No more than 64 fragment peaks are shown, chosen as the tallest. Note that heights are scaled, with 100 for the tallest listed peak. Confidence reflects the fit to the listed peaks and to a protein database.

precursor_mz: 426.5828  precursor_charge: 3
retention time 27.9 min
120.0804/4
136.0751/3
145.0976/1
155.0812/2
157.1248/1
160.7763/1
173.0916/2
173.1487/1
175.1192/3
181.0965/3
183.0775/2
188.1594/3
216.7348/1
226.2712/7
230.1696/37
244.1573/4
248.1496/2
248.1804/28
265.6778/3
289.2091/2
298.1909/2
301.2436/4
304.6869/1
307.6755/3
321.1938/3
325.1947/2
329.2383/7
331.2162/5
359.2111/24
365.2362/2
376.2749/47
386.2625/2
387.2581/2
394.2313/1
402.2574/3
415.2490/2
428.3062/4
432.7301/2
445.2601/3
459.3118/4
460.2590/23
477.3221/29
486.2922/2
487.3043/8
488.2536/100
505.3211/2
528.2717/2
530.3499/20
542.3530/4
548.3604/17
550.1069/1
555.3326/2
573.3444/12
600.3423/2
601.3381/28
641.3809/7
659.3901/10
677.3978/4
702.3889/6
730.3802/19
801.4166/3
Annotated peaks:
376.2749 y1
477.3221 y2
548.3604 y3
677.3978 y4
359.2111 b1
488.2536 b2
601.3381 b3
730.3802 b4
801.4166 b5
459.3118 y2-H2O
530.3499 y3-H2O
265.6778 y3-H2O++
659.3901 y4-H2O
331.2162 a1
460.2590 a2
573.3444 a3
702.3889 a4
145.0976 int(AT-CO)
155.0812 int(AT-H2O)
173.0916 int(AT)
230.1696 cleaved tag
Peptide: (+229.16)-EEIEATK(+229.16) (50%); (+229.16)-EELEATK(+229.16) (50%)
These differ only by I and L, which have the same mass.

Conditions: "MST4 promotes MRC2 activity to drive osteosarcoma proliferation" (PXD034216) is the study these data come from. Sample species: Homo sapiens. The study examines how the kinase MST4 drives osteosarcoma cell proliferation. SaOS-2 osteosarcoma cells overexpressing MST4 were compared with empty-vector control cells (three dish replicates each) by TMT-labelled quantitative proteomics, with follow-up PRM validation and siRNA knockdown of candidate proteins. Recorded for this sample: strain: SaOS-2; material: osteosarcoma cells; tmt mix: MST4 overexpression and empty vector control, three replicates each. Enzymatic digestion was performed using trypsin. Tandem mass spectra were obtained on Orbitrap Fusion by means of HCD fragmentation.